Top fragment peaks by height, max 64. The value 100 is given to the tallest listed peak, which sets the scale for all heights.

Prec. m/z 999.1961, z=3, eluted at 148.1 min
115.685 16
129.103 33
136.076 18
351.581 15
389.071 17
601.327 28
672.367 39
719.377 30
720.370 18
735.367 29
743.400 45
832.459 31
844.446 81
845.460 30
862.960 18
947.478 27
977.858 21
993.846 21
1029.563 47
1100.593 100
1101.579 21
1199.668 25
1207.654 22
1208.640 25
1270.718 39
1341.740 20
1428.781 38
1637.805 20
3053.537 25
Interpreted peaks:
601.327,y5
672.367,y6
743.400,y7
844.446,y8
1029.563,y9
1100.593,y10
1199.668,y11
1270.718,y12
1341.740,y13
1428.781,y14
719.377,b6
832.459,b7
947.478,b8
1637.805,b15-NH3
977.858,p-CH4SO(3+)
Rank 1: KESNFLIDFLM[Oxidation]GGVSAAVAK[Carbamidomethyl]TAASPIER, fairly confident
Formula: C132H215N35O42S | Monoisotopic mass: 2994.5485 Da | Backbone bonds with an ion: 13 of 27 | Protein match: ADP,ATP carrier protein 2 (PET9, P18239) | Residues: 19-46 | Observed mass: 2994.566 Da | Order not shown by the fragments: K1-L6, F9-V14, S24-R28

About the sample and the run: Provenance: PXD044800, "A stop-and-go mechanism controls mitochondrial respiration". Sample species: Saccharomyces cerevisiae. Sample conditions: material: mitochondria. Digestion enzyme: trypsin. The measurements were made on Orbitrap Exploris 480.